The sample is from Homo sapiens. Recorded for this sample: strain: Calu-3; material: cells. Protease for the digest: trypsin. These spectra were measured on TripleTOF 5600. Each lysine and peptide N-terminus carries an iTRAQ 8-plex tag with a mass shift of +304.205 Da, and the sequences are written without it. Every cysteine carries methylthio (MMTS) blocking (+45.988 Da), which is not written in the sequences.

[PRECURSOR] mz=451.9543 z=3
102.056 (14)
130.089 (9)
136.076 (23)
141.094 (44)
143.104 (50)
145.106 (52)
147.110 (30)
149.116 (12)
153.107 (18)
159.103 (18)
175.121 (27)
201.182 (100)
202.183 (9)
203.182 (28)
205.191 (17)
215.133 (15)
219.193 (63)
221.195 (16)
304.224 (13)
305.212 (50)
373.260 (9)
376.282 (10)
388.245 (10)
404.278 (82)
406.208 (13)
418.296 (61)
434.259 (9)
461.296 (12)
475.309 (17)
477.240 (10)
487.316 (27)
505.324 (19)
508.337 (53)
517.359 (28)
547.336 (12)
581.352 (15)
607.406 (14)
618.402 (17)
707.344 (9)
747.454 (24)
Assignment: VTLEVGK (prob. 98%)
Formula: C47[13C]14H108N14[15N]2O17; Calculated monoisotopic mass: 1352.8489 Da; Error: -5.8 ppm; Explained intensity: 28%; Bond coverage: 5 of 6; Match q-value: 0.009; Protein: Endothelial differentiation-related factor 1 (EDF1, O60869); Location: 73-79; Taxon: Homo sapiens; Residues whose order the peaks leave open: G6-K7
Peak assignments: 508.337 = y2+, 607.406 = y3+, 404.278 = b1+, 505.324 = b2+, 618.402 = b3+, 747.454 = b4+, 487.316 = b2-H2O+, 376.282 = a1+, 305.212 = intact tag